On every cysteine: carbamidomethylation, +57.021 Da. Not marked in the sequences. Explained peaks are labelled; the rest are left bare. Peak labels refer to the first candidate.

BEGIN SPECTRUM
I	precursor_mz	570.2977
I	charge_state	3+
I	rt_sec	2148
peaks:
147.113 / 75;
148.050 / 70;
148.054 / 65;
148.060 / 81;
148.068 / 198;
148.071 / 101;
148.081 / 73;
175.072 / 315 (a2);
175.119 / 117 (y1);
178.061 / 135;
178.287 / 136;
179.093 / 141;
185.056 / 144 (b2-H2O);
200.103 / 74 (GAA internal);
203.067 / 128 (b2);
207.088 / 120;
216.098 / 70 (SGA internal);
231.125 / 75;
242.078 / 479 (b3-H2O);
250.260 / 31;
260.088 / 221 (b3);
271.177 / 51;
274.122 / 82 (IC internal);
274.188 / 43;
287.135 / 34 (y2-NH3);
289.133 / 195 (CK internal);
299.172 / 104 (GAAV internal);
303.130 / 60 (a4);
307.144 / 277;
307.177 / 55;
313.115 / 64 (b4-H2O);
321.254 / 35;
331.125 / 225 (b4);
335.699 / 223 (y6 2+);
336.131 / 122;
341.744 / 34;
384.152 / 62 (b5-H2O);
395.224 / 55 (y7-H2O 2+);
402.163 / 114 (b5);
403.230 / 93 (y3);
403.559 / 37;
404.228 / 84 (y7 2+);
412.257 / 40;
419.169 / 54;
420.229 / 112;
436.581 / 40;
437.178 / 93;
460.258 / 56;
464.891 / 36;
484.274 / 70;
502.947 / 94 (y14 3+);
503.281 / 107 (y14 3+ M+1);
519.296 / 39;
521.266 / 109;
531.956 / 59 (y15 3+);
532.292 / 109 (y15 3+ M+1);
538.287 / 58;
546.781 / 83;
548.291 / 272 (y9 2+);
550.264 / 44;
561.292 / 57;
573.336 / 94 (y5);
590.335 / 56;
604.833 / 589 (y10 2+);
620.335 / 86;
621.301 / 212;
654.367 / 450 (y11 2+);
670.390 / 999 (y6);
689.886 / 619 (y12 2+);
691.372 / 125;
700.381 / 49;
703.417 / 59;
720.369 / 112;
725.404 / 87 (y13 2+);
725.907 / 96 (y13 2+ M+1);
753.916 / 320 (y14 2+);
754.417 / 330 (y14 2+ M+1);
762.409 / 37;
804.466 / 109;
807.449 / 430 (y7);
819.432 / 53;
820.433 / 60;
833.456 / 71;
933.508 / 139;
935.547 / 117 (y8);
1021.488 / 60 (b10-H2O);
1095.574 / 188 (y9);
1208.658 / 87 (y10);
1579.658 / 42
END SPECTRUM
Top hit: DSGAAVICKHPGIVER
Confidence in the match: 0.99
Close rivals: none in contention
Modified residues: only the fixed ones
Elemental formula: C72H121N23O23S
Precursor mass error: -0.8 ppm
Measured neutral mass: 1707.871 Da

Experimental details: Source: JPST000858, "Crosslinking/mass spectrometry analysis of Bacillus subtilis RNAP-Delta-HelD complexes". The protein sample was treated with trypsin for digestion. Spectra from Orbitrap Fusion Lumos.